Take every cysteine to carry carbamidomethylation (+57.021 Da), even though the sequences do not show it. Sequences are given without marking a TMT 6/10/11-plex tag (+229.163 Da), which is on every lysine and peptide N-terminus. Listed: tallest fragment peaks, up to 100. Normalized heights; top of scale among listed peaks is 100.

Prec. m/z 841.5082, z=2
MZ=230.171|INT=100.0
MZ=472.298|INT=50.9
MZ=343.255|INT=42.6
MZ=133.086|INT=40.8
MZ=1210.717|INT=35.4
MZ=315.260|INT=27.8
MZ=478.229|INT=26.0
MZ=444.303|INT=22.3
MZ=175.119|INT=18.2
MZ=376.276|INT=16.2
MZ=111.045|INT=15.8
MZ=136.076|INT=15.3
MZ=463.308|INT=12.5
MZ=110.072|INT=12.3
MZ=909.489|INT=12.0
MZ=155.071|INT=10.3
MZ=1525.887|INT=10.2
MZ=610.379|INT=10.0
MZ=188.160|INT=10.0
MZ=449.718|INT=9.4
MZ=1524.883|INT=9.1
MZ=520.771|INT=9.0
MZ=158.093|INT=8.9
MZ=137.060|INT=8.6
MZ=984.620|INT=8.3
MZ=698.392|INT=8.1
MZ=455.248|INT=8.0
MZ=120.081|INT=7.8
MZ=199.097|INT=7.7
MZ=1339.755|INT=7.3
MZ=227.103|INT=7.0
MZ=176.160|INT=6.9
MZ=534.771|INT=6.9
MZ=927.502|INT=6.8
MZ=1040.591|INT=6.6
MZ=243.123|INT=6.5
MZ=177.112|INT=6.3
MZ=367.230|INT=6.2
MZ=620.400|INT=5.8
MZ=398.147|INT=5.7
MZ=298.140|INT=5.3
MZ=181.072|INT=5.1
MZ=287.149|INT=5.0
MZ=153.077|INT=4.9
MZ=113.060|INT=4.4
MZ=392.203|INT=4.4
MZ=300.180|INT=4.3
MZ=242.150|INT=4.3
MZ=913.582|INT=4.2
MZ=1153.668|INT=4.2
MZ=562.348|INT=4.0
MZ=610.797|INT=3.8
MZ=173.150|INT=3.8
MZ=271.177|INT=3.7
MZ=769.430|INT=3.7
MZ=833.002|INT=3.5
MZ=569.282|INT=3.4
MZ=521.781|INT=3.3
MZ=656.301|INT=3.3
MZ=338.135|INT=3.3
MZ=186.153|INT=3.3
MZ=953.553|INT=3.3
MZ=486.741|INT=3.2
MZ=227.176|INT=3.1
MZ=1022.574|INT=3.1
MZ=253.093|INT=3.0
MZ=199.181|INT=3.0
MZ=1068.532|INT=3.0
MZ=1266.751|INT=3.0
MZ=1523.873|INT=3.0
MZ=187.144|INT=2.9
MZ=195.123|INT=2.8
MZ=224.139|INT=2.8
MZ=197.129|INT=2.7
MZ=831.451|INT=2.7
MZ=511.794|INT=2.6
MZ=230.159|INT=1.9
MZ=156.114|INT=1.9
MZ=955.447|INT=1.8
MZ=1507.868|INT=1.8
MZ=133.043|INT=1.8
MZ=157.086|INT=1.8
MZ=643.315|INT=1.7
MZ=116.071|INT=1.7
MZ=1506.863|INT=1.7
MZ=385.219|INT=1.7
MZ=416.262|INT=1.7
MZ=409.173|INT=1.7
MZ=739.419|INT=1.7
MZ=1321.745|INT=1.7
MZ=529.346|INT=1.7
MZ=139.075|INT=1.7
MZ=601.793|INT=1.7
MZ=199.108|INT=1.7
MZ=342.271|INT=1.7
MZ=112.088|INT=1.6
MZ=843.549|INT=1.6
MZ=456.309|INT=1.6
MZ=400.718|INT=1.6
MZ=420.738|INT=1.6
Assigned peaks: 175.119 (y1), 416.262 (y3), 529.346 (y4), 913.582 (y8), 984.620 (y9), 1210.717 (y11), 1339.755 (y12), 343.255 (b1), 472.298 (b2), 698.392 (b4), 769.430 (b5), 927.502 (b7), 1040.591 (b8), 1153.668 (b9), 1266.751 (b10), 158.093 (y1-NH3), 271.177 (y2-NH3), 1321.745 (y12-H2O), 909.489 (b7-H2O), 1022.574 (b8-H2O), 315.260 (a1), 444.303 (a2), 298.140 (internal PEA), 112.088 (imm. R-NH3), 230.171 (tag ion)
Best candidate: LEPEAASLLLQLR, 99%
Precursor error: +2.5 ppm | Cleavages seen: 9 of 12 | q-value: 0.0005 | Protein: 3'-5' RNA helicase YTHDC2 (Ythdc2, B2RR83) | Location: 1130-1142 | Order not shown by the fragments: P3-E4, A6-S7, Q11-L12

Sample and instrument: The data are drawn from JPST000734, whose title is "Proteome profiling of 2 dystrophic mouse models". Sample species: Mus musculus. Recorded for this sample: strain: C57BL/6 background; material: tibialis anterior muscle; health: mixed: healthy and Duchenne muscular dystrophy models; multiplexed genotypes: wild type, mdx, mdx52 (3 mice each); fraction: IEF fraction 47. The proteins underwent trypsin digestion. Instrument = Q Exactive; fragmentation = HCD.